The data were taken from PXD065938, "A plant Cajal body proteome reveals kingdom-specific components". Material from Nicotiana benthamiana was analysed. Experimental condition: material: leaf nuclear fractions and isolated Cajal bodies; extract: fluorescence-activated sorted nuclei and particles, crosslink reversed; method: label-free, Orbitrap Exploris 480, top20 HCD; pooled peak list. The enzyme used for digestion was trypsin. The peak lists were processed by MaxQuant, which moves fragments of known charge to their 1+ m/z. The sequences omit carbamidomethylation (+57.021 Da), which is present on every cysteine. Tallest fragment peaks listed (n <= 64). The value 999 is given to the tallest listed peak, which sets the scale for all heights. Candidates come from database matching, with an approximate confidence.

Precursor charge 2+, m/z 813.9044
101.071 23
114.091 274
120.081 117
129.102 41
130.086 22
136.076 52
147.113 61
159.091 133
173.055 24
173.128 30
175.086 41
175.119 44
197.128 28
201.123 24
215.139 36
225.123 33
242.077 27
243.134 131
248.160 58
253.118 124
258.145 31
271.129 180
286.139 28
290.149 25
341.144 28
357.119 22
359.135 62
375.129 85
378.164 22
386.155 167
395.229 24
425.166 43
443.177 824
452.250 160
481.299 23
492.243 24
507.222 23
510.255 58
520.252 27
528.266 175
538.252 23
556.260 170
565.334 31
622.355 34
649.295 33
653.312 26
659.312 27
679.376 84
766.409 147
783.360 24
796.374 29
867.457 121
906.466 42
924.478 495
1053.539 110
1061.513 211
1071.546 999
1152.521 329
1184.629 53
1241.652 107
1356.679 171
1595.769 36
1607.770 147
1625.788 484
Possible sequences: {"[Acetyl]-VEDGIFGTSGGIGFTK": 0.80, "another sequence or form": 0.20}
Assigned peaks:
147.113 y(1)
248.160 y(2)
395.229 y(3)
452.250 y(4)
565.334 y(5)
622.355 y(6)
679.376 y(7)
766.409 y(8)
867.457 y(9)
924.478 y(10)
1071.546 y(11)
1184.629 y(12)
1241.652 y(13)
1356.679 y(14)
271.129 b(2)
386.155 b(3)
443.177 b(4)
556.260 b(5)
129.102 y(1)-18
130.086 y(1)-17
906.466 y(10)-18
1053.539 y(11)-18
253.118 b(2)-18
425.166 b(4)-18
538.252 b(5)-18
114.091 a(1)
243.134 a(2)
528.266 a(5)
173.055 internal DG
286.139 internal DGI
120.081 imm F